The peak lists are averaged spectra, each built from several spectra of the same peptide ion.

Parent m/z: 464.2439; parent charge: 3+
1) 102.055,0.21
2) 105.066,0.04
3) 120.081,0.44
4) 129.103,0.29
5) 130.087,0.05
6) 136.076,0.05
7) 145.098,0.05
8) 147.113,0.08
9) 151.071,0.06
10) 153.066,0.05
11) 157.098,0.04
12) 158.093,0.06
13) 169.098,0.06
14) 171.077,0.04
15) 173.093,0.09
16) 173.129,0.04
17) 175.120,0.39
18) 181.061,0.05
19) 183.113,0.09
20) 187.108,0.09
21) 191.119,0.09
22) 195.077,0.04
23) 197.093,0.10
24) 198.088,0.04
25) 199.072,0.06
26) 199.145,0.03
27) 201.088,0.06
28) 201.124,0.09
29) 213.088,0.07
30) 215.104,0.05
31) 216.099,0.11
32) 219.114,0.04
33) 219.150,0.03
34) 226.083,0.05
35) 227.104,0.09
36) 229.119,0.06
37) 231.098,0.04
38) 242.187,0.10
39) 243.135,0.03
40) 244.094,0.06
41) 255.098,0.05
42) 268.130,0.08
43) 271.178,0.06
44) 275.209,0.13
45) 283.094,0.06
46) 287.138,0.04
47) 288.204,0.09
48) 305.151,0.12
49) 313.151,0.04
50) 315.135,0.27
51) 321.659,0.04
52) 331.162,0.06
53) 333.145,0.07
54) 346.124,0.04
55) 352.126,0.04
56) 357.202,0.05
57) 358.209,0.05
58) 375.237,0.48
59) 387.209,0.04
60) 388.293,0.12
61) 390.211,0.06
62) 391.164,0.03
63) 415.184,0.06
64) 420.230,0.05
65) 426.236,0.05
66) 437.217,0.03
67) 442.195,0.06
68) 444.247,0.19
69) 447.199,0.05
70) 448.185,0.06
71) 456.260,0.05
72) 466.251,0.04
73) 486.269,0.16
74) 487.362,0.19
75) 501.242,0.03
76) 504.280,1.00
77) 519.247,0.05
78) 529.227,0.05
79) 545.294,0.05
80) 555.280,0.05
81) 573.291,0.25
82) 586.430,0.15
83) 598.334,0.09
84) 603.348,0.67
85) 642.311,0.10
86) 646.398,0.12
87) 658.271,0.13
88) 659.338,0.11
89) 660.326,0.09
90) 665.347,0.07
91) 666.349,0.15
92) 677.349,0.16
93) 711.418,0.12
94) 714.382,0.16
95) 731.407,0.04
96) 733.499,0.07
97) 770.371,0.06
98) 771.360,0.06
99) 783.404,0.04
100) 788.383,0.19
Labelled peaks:
m/z 175.12: y1
m/z 288.20: y2
m/z 375.24: y3
m/z 504.28: y4
m/z 603.35: y5
m/z 731.41: y6
m/z 331.16: b3
m/z 444.25: b4
m/z 573.29: b5
m/z 660.33: b6
m/z 788.38: b7
m/z 158.09: y1-NH3
m/z 271.18: y2-NH3
m/z 358.21: y3-NH3
m/z 486.27: y4-H2O
m/z 714.38: y6-NH3
m/z 357.20: y6-H2O^2
m/z 313.15: b3-H2O
m/z 426.24: b4-H2O
m/z 555.28: b5-H2O
m/z 642.31: b6-H2O
m/z 321.66: b6-H2O^2
m/z 770.37: b7-H2O
m/z 771.36: b7-NH3
m/z 545.29: a5
m/z 173.13: int. SL-CO
m/z 183.11: int. SL-H2O
m/z 198.09: int. SQ-H2O
m/z 201.12: int. SL
m/z 216.10: int. SQ
m/z 229.12: int. DL
m/z 243.14: int. LE
m/z 102.06: imm. E
What it could be:
1) KSDLESQVESLR [confident, 99%]
PTMs: none
Calculated mass: 1389.7100 Da
Intensity explained: 48%
From protein: Keratin, type I cuticular Ha4 (KRT34, O76011)
Location: 173-184
Order not shown by the fragments: K1-D3

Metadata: Material from Homo sapiens was analysed. Fragmented by HCD.